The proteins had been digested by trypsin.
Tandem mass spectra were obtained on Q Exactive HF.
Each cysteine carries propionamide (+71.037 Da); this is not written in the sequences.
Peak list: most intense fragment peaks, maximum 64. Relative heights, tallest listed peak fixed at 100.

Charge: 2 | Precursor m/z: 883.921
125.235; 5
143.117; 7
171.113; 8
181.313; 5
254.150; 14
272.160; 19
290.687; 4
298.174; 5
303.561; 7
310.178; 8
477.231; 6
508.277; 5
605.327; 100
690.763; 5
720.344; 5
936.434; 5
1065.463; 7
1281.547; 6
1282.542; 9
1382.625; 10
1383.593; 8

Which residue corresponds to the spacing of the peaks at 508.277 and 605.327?
The distance between the peaks is 97.050, which fits the residue mass of proline (P), 97.053.

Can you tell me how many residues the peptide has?
It contains 16 residues.

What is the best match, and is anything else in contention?
#1 VATLTSEEESDPPTYK 99%

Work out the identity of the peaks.
a2 (143.12), b2 (171.11), b3-H2O (254.15), b3 (272.16), y2 (310.18), y4 (508.28), y5 (605.33), y8 (936.43), y9 (1065.46), y11 (1281.55), y11 M+1 (1282.54)